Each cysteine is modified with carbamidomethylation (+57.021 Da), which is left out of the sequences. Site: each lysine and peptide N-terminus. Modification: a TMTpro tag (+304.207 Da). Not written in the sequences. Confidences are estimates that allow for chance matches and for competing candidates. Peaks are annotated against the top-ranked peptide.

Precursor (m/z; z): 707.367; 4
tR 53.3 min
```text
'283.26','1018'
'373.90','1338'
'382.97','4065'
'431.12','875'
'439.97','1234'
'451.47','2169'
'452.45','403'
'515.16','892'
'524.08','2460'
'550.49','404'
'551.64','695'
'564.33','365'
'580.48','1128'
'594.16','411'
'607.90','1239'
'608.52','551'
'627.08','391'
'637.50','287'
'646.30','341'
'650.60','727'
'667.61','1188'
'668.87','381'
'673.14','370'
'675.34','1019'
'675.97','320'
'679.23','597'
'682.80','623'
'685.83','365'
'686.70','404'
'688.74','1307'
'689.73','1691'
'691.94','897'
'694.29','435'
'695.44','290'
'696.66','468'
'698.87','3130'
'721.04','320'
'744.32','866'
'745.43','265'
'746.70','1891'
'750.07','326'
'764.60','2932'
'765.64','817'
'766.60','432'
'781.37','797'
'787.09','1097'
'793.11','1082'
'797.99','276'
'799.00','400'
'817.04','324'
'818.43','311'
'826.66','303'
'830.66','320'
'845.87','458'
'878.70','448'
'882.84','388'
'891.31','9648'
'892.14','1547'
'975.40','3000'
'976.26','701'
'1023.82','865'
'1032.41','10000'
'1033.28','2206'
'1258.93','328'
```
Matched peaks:
| m/z | ion |
|---|---|
| 451.47 | y1 +K |
| 580.48 | y2 +E |
| 667.61 | y3 +S |
| 764.60 | y4 +P |
| 382.97 | y4++ |
| 878.70 | y5 +N |
| 439.97 | y5++ |
| 524.08 | y7++ +PA |
| 607.90 | b8++ |
| 689.73 | b9++ +Y |
| 746.70 | b10++ +N |
| 826.66 | b11++ +C |
| 891.31 | b12++ +E |
| 975.40 | b14++ +PA |
| 1032.41 | b15++ +N |
| 452.45 | y1 iso1 |
| 765.64 | y4 iso1 |
Peptide call: AHTPYINIYNCEPANPSEK
Confidence: confident
Elemental formula: C113[13C]14H194N28[15N]4O38S; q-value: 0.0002; Organism: Homo sapiens; Neutral mass: 2825.439 Da

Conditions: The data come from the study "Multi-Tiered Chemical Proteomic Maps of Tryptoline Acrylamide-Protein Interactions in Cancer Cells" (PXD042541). The biological source of the sample is Homo sapiens. Proteolysis: trypsin. The data were collected using CID fragmentation. Fragment masses are of low resolution, good to about 0.5 m/z.